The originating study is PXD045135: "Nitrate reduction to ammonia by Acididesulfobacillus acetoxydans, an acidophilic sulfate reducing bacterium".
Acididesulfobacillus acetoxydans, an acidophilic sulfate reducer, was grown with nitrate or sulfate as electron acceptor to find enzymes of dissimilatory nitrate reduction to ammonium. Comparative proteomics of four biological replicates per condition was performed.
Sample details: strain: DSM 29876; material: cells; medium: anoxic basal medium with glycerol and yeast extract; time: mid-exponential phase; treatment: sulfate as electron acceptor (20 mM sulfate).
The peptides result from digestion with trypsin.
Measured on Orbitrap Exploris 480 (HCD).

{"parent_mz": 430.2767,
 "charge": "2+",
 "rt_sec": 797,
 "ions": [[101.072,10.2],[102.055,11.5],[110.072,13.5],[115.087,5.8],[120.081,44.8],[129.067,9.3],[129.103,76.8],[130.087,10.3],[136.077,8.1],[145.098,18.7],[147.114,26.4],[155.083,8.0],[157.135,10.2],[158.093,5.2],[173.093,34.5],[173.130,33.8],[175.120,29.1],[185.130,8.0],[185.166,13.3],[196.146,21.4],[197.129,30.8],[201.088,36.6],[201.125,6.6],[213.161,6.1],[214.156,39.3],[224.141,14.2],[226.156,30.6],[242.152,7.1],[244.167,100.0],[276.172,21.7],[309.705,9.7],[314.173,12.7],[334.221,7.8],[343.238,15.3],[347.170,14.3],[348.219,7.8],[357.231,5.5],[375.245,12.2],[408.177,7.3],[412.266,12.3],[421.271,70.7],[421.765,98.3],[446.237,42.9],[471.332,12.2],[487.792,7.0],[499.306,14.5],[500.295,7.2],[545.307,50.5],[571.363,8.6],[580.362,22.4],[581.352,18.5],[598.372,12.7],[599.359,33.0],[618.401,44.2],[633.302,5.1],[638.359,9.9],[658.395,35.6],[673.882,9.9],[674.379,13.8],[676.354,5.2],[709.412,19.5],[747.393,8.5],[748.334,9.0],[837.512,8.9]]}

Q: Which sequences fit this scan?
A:
  QIFKVPK (99%)

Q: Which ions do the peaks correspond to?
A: 147.114 [y1], 244.167 [y2], 343.238 [y3], 471.332 [y4], 618.401 [y5], 309.705 [y5^2], 242.152 [b2], 129.103 [y1-18], 130.087 [y1-17], 226.156 [y2-18], 224.141 [b2-18], 499.306 [b4-18], 500.295 [b4-17], 598.372 [b5-18], 599.359 [b5-17], 348.219 [b6-18^2], 101.072 [a1], 214.156 [a2], 421.271 [p-18^2], 421.765 [p-17^2], 197.129 [internal-VP], 276.172 [internal-FK], 120.081 [immonium F]

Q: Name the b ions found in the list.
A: b2.

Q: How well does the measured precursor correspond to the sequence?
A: The calculated m/z is 430.2736, so the error is +7.1 ppm.

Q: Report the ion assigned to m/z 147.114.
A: m/z 147.114 is y1: the last residue (K), charge 1+.